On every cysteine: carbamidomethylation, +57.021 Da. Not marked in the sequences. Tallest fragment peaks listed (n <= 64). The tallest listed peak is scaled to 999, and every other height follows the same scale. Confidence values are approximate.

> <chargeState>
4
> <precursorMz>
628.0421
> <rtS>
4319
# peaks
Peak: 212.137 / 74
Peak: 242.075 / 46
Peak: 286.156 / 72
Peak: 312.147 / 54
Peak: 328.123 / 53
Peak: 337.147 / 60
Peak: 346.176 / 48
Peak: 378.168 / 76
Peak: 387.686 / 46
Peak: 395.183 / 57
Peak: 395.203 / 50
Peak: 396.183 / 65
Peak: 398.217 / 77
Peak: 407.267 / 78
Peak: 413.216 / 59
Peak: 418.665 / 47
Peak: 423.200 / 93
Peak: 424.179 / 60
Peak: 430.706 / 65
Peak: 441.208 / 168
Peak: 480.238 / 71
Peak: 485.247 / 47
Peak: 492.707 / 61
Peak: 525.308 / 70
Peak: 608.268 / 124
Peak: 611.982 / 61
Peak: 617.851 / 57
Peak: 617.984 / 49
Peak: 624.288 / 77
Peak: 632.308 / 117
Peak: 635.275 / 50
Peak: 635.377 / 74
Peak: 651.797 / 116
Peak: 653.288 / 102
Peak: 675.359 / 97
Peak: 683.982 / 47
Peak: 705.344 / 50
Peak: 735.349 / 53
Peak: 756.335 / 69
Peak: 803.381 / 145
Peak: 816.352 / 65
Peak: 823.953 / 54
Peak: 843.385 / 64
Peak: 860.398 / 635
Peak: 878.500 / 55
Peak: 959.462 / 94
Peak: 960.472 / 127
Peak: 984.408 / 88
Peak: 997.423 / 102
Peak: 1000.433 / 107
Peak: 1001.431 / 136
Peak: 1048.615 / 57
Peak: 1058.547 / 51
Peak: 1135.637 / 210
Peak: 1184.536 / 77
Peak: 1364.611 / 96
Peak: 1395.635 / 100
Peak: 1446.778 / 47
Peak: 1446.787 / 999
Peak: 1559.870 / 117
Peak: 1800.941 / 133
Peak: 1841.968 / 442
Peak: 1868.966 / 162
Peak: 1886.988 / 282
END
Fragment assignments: 378.17 = b_6-17^2, 398.22 = y_3, 430.71 = y_8^2, 480.24 = y_9^2, 485.25 = y_4, 492.71 = b_8-17^2, 632.31 = y_5, 803.38 = y_7, 843.39 = y_8-17, 860.40 = y_8, 959.46 = y_9, 984.41 = b_8-17, 1001.43 = b_8, 1184.54 = b_10-17, 1364.61 = b_11, 1395.64 = y_12
Possible sequences:
- WDDKINDNLSYWVGGNFSHNK, probability 90%
Modifications: none
Chemical formula: C113H157N31O35
Share of listed intensity explained: 27%
Backbone bonds with an ion: 9 of 20
Organism: Flavobacterium johnsoniae
Observed mass: 2508.139 Da

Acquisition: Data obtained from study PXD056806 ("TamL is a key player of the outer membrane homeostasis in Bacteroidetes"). Sampled organism(s): Flavobacterium johnsoniae. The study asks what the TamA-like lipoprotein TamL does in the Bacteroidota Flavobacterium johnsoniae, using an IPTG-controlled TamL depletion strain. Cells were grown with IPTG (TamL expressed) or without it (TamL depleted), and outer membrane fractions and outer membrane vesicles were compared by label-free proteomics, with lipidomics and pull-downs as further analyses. Conditions of this sample: medium: CYE medium. Protease used: trypsin. Instrument of acquisition: timsTOF Pro.